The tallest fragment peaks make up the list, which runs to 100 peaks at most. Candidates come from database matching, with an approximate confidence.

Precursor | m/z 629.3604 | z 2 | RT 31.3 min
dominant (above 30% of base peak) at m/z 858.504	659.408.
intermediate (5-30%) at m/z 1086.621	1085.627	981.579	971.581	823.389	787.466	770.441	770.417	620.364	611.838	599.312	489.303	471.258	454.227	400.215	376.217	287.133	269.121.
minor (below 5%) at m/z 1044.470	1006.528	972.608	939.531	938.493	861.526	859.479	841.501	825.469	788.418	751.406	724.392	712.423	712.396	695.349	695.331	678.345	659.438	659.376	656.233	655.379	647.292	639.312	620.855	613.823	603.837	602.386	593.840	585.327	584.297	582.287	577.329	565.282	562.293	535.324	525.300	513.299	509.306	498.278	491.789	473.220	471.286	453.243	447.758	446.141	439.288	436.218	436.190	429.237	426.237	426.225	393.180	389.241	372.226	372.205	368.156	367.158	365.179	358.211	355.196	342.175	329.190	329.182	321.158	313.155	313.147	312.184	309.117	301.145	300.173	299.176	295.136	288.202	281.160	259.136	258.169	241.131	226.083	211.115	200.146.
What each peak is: 376.217 [y3 +TQK] | 489.303 [y4 +I] | 602.386 [y5 +L] | 659.408 [y6 +G] | 787.466 [y7 +Q] | 858.504 [y8 +A] | 971.581 [y9 +L] | 1085.627 [y10 +N] | 593.840 [y11^2+ +T] | 287.133 [b3 +ATN] | 400.215 [b4 +L] | 471.258 [b5 +A] | 599.312 [b6 +Q] | 358.211 [y3-18] | 471.286 [y4-18] | 770.441 [y7-17] | 585.327 [y11-17^2+] | 269.121 [b3-18] | 453.243 [b5-18] | 454.227 [b5-17] | 582.287 [b6-17] | 639.312 [b7-17] | 751.406 [b8-18] | 259.136 [a3] | 372.226 [a4] | 620.364 [precursor-18^2+] | 620.855 [precursor-17^2+] | 329.182 [int(TNL)]
Leading candidate: ATNLAQGLITQK (very strong, 99%)
Formula: C54H96N16O18 | Calculated mass: 1256.7089 Da | Error: -2.1 ppm | Bond coverage: 9 of 11 | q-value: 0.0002 | Protein match: TonB-dependent outer membrane receptor (CCNA_01155, A0A0H3C8S1) | Protein's organism: Caulobacter vibrioides | Measured neutral mass: 1256.706 Da

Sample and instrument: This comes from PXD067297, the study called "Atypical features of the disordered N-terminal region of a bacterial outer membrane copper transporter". Taxon: Caulobacter vibrioides NA1000. Sample conditions: strain: NA1000; medium: PYE. The digest was prepared with trypsin. MS used: timsTOF Pro.